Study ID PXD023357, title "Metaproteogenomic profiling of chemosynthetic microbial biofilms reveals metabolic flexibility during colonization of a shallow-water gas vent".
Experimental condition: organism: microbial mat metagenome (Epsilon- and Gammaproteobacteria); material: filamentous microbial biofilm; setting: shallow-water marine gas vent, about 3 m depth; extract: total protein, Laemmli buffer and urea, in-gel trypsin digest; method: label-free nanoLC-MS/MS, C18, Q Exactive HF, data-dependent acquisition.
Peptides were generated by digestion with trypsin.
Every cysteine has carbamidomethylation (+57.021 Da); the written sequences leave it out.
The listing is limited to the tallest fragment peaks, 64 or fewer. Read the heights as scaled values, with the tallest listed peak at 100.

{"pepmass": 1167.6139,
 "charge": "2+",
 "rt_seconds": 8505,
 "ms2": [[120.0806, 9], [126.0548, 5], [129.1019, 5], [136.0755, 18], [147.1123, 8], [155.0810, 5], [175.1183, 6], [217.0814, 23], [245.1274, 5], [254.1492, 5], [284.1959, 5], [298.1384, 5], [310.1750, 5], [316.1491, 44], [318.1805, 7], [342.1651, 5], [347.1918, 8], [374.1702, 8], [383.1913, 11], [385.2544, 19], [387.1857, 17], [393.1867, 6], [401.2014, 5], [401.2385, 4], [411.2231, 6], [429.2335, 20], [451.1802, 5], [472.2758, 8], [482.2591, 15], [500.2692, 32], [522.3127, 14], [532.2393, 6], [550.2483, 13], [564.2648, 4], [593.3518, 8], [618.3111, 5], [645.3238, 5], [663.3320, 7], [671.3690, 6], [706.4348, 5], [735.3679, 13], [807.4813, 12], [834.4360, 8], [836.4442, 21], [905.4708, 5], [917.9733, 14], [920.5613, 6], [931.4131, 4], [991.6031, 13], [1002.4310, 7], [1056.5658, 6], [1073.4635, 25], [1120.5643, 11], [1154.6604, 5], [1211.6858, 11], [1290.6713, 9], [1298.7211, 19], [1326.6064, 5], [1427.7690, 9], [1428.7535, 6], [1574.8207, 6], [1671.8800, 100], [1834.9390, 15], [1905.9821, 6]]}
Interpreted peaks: 1671.8800 y15+; 316.1491 b3+; 500.2692 b5+; 217.0814 b2+; 836.4442 y15++; 429.2335 b4+; 1298.7211 y12+; 385.2544 y3+; 136.0755 imm. Y; 482.2591 b5-H2O+; 1834.9390 y16+; 522.3127 y4+; 917.9733 y16++; 991.6031 y9+; 807.4813 y7+; 1211.6858 y11+; 120.0806 imm. F; 1427.7690 y13+; 472.2758 a5+; 374.1702 PFE internal; 593.3518 y5+; 663.3320 b6+; 1905.9821 y17+; 175.1183 y1+; 1574.8207 y14+; 920.5613 y8+; 411.2231 b4-H2O+; 284.1959 VIA internal; 1154.6604 y10+; 245.1274 PF internal; 706.4348 y6+; 298.1384 b3-H2O+; 645.3238 b6-H2O+; 401.2385 a4+
Candidate peptides:
1. SEVIAYPFESGYAITLAHPLR: 0.99
Modified residues: none | Calculated monoisotopic mass: 2333.2056 Da | Precursor mass error: +3.3 ppm | Matched intensity: 68% | Bonds covered: 18 of 20 | Measured neutral mass: 2333.213 Da | Residues whose order the peaks leave open: S1-E2, P19-L20